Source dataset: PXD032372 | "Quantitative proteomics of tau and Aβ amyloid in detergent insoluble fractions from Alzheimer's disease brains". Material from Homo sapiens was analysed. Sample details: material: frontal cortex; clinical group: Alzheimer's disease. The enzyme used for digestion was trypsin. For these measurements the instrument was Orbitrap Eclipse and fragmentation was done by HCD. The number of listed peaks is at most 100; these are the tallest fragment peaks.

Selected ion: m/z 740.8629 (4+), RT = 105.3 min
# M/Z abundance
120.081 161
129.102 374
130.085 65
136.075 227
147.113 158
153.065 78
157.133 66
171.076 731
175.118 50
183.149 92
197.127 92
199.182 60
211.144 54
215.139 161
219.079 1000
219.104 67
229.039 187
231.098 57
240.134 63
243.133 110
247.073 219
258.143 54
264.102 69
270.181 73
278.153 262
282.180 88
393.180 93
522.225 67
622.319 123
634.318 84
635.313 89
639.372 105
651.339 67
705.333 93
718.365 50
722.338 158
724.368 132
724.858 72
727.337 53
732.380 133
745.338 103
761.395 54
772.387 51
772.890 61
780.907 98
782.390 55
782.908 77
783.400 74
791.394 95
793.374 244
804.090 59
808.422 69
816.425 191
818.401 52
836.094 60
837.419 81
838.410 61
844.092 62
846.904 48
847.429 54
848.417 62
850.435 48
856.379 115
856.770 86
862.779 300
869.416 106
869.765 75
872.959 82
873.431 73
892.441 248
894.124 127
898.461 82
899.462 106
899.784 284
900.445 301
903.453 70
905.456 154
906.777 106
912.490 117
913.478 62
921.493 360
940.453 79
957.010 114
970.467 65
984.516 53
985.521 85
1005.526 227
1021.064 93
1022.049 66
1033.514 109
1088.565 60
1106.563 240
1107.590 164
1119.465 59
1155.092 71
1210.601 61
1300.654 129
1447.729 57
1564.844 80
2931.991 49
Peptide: DMQGTEEEKAPLALFGHTLVASLEDMK
Chance of being right: 99%
Modifications: none
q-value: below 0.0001
Taxon: Homo sapiens
Observed mass: 2959.422 Da
Order not fixed by the main ion series: D1-M2, G4-E8
Matched peaks:
219.079,a2
129.102,y1-H2O
921.493,y17²⁺
862.779,y24³⁺
278.153,y2
892.441,y8
793.374,y7
1106.563,y10
1005.526,y9
247.073,b2
816.425,y15²⁺
120.081,immonium F
215.139,internal TL
722.338,y6
147.113,y1
905.456,y25³⁺
724.368,y13²⁺
1300.654,y12
622.319,y11²⁺
912.490,y17-H2O²⁺
957.010,y18²⁺
243.133,internal LE
780.907,y14²⁺
1021.064,y19²⁺
393.180,y3
183.149,internal PL-CO
197.127,internal TL-H2O
635.313,y5
282.180,internal APL
856.770,b24³⁺
872.959,y16²⁺
522.225,y4
130.085,y1-NH3
240.134,internal EK-H2O
772.890,y14-NH3²⁺ M+1
1088.565,y10-H2O
1119.465,b10
231.098,internal TE
1447.729,y13
211.144,internal PL
258.143,internal EK
772.387,y14-NH3²⁺